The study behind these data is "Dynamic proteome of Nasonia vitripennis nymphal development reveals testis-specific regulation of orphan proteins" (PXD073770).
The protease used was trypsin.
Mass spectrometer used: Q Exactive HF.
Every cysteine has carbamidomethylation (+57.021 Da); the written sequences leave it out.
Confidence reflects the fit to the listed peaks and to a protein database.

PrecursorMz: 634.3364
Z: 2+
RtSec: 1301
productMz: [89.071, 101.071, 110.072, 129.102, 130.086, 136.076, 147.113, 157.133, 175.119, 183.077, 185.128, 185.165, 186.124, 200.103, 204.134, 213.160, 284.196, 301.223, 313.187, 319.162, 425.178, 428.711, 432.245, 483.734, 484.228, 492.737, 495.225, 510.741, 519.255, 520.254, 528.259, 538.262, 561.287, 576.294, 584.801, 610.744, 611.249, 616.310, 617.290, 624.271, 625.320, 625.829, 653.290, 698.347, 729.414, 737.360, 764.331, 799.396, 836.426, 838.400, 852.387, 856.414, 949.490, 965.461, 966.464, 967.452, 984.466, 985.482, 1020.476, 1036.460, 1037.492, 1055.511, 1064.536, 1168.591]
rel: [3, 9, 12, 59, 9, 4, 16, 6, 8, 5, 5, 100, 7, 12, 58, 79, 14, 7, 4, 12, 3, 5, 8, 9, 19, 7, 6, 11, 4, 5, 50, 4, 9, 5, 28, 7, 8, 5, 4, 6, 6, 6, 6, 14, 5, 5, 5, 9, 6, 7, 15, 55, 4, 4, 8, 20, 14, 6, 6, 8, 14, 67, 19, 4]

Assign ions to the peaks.
147.11 y1+, 204.13 y2+, 319.16 y3+, 432.25 y4+, 561.29 y5+, 698.35 y6+, 799.40 y7+, 856.41 y8+, 428.71 y8++, 984.47 y9+, 492.74 y9++, 1055.51 y10+, 528.26 y10++, 1168.59 y11+, 584.80 y11++, 213.16 b2+, 284.20 b3+, 836.43 b8+, 1064.54 b10+, 129.10 y1-H2O+, 130.09 y1-NH3+, 186.12 y2-H2O+, 838.40 y8-H2O+, 966.46 y9-H2O+, 967.45 y9-NH3+, 483.73 y9-H2O++, 484.23 y9-NH3++, 1037.49 y10-H2O+, 519.26 y10-H2O++, 185.17 a2+, 157.13 internal LA-CO, 185.13 internal LA, 200.10 internal AQ, 313.19 internal LAQ, 425.18 internal GTHE, 101.07 imm. Q, 110.07 imm. H

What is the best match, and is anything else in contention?
VLAQGTHELDGK [confident]

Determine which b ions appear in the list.
b2, b3, b8 and b10.

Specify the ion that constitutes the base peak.
m/z 185.165 is due to a2+, that is, the first 2 residues (VL), charge 1+, minus CO.

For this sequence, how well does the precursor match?
By calculation the m/z is 634.3357, which means an error of +1.1 ppm.